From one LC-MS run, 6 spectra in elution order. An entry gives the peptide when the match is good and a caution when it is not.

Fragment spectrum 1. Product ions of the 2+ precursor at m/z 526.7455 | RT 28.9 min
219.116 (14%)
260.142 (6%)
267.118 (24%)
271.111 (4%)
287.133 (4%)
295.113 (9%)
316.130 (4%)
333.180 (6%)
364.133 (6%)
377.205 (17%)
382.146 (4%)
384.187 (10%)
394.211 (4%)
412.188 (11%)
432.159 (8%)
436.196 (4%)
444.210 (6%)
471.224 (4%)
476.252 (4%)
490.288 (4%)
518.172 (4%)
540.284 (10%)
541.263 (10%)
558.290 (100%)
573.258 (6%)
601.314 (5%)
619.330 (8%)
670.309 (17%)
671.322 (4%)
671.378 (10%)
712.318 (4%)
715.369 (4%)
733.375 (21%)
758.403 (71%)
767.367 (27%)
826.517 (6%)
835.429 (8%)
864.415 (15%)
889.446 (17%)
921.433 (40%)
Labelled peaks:
y3: 377.205
y4: 490.288
y5: 619.330
y6: 733.375
y7: 864.415
y8: 921.433
y5-H2O: 601.314
y6-H2O: 715.369
GMNE internal: 432.159
Hits:
- MGMNEITEK (0.99)

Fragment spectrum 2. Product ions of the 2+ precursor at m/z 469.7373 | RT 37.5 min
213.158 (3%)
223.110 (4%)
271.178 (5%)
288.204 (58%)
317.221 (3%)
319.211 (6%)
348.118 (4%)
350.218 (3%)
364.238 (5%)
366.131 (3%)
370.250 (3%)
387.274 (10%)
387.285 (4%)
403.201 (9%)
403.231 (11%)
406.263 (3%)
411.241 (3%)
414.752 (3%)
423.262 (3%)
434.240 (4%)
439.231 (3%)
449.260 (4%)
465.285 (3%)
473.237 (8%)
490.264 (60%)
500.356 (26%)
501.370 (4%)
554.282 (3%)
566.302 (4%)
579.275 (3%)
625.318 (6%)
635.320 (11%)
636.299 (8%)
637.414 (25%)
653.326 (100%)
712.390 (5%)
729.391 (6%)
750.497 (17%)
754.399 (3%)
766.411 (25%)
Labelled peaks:
y2: 288.204
y3: 403.231
y4: 490.264
y5: 653.326
y6: 766.411
y2-NH3: 271.178
y4-NH3: 473.237
y5-H2O: 635.320
y5-NH3: 636.299
YSD-H2O internal: 348.118
YSD internal: 366.131
Hits:
- GDLYSDLR (0.99)

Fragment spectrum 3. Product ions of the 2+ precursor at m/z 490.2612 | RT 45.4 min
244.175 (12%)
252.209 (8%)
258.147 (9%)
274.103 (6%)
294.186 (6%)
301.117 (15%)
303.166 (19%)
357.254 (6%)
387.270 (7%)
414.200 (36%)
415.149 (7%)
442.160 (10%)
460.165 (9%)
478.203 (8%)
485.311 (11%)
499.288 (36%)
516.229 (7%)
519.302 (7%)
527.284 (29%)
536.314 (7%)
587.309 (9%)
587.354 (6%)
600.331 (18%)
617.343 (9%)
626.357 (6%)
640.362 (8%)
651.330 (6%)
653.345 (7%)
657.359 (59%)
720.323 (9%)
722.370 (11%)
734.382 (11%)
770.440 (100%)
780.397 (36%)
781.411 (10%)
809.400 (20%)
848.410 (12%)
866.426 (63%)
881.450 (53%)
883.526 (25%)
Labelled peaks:
y2: 294.186
y4: 536.314
y5: 651.330
y6: 722.370
y7: 809.400
y8: 866.426
b3: 258.147
y8-H2O: 848.410
Hits:
- LGSADELFK (0.99)

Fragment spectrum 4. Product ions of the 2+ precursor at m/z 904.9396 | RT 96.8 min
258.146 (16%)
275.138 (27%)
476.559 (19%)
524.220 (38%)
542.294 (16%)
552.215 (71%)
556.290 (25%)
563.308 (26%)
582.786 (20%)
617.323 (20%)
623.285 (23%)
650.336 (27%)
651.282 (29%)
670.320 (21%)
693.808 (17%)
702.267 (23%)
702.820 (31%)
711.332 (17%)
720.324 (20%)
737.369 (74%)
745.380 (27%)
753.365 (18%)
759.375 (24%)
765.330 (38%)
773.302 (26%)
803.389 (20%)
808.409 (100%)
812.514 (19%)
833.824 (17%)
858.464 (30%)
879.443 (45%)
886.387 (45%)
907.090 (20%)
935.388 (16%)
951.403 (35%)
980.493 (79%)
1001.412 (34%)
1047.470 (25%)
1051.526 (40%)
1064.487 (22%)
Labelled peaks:
y3: 275.138
y6: 617.323
y7: 745.380
y8: 858.464
b4: 552.215
b5: 651.282
b6: 765.330
b7: 951.403
b8: 1064.487
b8-NH3: 1047.470
a4: 524.220
a5: 623.285
WIQQ internal: 556.290
Hits:
- VC[+71.0371]N[+0.9840]YVNWIQQTIAAN (0.90)

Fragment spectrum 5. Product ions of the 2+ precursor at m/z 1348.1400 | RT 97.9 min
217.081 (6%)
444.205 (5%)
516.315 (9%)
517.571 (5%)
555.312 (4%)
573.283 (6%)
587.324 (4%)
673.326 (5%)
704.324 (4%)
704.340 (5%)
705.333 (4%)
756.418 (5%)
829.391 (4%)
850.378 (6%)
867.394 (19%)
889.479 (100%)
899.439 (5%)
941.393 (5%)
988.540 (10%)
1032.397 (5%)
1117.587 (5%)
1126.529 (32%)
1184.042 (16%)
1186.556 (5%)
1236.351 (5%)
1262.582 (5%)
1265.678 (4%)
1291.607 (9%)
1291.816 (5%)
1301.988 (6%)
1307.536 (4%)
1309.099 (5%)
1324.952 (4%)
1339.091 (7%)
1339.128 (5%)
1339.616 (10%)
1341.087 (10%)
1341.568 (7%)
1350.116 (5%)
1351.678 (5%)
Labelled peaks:
y4: 516.315
y7: 889.479
y8: 988.540
y9: 1117.587
y11: 1351.678
y18^2: 1126.529
b2: 217.081
b4: 444.205
b6: 704.324
b7: 867.394
p-H2O^2: 1339.128
p-NH3^2: 1339.616
Hits:
- N[+0.9840]TLNPYYNESFSFEVPFEQIQK (0.55)
- NTLN[+0.9840]PYYNESFSFEVPFEQIQK (0.35)
These differ only in where the modification sits.

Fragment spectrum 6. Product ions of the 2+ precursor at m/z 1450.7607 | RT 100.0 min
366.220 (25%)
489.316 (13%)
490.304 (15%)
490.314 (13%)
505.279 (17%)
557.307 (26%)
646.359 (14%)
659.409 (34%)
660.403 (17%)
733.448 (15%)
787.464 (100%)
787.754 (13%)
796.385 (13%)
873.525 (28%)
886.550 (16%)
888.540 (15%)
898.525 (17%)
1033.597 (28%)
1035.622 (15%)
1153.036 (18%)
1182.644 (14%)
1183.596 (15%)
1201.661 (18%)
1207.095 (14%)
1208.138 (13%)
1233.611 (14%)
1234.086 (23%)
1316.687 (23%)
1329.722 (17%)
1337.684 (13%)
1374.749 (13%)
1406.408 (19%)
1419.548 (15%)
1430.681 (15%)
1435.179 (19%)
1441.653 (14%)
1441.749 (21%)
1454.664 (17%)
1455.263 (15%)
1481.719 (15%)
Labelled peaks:
y6: 659.409
y8: 787.464
y9: 886.550
y10: 1033.597
y23^2: 1207.095
y26^2: 1337.684
b7: 646.359
b12: 1201.661
b13: 1316.687
b6-H2O: 557.307
p-H2O^2: 1441.749
Hits:
- LLGFGSALLDN[+0.9840]VDPNPENFVGAGIIQTK (0.40)
- LLGFGSALLDNVDPNPEN[+0.9840]FVGAGIIQTK (0.35)
- another sequence or form (0.25)
These differ only in where the modification sits.

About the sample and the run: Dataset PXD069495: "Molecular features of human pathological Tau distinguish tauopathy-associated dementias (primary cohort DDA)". Material from Homo sapiens was analysed. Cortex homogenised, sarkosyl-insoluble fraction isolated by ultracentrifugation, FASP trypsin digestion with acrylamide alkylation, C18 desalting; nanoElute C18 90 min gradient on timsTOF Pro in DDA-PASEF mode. Recorded for this sample: material: cerebral cortex; clinical group: Alzheimer disease; extract: sarkosyl-insoluble fraction. Proteolysis: trypsin. The instrument was timsTOF Pro.